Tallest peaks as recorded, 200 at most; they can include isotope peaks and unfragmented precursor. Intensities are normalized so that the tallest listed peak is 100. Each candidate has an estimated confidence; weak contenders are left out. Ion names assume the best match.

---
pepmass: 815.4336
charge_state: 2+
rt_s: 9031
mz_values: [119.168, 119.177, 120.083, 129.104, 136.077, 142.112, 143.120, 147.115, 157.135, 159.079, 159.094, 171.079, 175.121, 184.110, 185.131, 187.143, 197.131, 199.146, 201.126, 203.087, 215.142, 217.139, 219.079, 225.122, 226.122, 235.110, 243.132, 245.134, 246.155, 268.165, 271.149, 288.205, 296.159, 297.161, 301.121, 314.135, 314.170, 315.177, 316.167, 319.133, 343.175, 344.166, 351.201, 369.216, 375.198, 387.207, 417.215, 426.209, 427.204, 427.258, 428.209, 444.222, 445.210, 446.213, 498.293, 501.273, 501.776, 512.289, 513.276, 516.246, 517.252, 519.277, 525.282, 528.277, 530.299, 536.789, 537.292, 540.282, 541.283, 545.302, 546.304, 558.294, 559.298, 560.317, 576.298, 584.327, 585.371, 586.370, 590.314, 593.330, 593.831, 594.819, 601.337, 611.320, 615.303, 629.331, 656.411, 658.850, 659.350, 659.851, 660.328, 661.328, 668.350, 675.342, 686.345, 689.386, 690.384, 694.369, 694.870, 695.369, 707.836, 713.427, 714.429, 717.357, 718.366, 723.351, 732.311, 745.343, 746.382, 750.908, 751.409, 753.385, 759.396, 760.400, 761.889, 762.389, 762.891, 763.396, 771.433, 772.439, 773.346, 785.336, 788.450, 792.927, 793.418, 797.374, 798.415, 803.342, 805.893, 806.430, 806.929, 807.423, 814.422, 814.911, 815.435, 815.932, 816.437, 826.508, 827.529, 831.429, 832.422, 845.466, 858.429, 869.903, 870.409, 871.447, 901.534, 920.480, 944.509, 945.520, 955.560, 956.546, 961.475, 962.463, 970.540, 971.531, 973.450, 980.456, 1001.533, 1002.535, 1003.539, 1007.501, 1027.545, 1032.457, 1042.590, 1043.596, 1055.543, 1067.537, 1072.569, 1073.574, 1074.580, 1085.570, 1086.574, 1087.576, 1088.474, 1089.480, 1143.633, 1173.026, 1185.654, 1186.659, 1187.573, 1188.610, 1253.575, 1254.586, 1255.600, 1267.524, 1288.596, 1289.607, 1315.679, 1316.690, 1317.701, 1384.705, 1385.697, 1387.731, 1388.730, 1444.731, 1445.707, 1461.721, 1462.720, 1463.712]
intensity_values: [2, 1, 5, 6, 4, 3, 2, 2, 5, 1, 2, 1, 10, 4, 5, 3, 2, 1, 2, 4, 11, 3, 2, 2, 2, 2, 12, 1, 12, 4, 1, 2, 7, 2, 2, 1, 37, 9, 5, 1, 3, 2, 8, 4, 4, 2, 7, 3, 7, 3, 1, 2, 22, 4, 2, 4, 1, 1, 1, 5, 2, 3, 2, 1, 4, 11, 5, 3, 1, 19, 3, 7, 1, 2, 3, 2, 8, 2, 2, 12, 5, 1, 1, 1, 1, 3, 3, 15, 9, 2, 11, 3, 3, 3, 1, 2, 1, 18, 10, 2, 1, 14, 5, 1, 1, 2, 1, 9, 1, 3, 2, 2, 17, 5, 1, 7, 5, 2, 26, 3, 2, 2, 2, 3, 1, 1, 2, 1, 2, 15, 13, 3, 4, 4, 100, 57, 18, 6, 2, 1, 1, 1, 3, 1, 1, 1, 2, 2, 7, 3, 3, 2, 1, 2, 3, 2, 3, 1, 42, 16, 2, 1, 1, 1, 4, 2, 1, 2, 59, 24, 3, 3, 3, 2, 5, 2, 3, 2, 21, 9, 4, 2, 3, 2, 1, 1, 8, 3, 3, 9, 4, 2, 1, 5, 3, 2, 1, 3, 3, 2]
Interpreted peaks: {"246.155": "y2+", "375.198": "y3+", "545.302": "y5+", "660.328": "y6+", "759.396": "y7+", "944.509": "y8+", "1001.533": "y9+", "501.273": "y9++", "1072.569": "y10+", "536.789": "y10++", "1185.654": "y11+", "593.330": "y11++", "1316.690": "y12+", "658.850": "y12++", "1387.731": "y13+", "694.369": "y13++", "750.908": "y14++", "243.132": "b2+", "314.170": "b3+", "445.210": "b4+", "558.294": "b5+", "629.331": "b6+", "686.345": "b7+", "970.540": "b9+", "1085.570": "b10+", "1384.705": "b13+", "528.277": "y5-NH3+", "1055.543": "y10-NH3+", "584.327": "y11-H2O++", "225.122": "b2-H2O+", "296.159": "b3-H2O+", "427.204": "b4-H2O+", "540.282": "b5-H2O+", "611.320": "b6-H2O+", "417.215": "a4+", "530.299": "a5+", "601.337": "a6+", "806.430": "parent-H2O++", "815.435": "parent++", "316.167": "int(LAM)", "387.207": "int(AMIA)", "297.161": "b3-H2O+ M+1", "428.209": "b4-H2O+ M+1", "446.213": "b4+ M+1", "501.776": "y9++ M+1", "537.292": "y10++ M+1", "541.283": "b5-H2O+ M+1", "546.304": "y5+ M+1", "559.298": "b5+ M+1", "593.831": "y11++ M+1", "659.350": "y12++ M+1", "659.851": "y12++ M+2", "661.328": "y6+ M+1", "694.870": "y13++ M+1", "695.369": "y13++ M+2", "751.409": "y14++ M+1", "760.400": "y7+ M+1", "806.929": "parent-H2O++ M+1", "815.932": "parent++ M+1", "816.437": "parent++ M+2", "945.520": "y8+ M+1", "1002.535": "y9+ M+1", "1003.539": "y9+ M+2", "1073.574": "y10+ M+1", "1074.580": "y10+ M+2", "1086.574": "b10+ M+1", "1087.576": "b10+ M+2", "1186.659": "y11+ M+1", "1317.701": "y12+ M+1", "1385.697": "b13+ M+1", "1388.730": "y13+ M+1"}
Potential peptides:
  ELAMIAGK[+57.0215]VDGLEAR, probability 90%
Chemical formula: C69H120N20O23S
Mass error: -1.8 ppm
Backbone bonds with an ion: 12 of 14
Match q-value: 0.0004

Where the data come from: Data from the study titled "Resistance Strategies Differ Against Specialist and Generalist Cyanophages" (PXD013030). The study examines how naturally resistant marine Synechococcus cyanobacteria resist infection by specialist and generalist cyanophages, and whether resistance acts outside the cell (blocking entry) or inside it (arrest during infection). Proteomics was run on cyanobacterial cultures infected with cyanophages, plus an uninfected culture. Conditions of this sample: organism: Synechococcus; treatment: cyanophage infection. Proteolytic enzyme: trypsin. Recorded with HCD fragmentation (instrument: Q Exactive).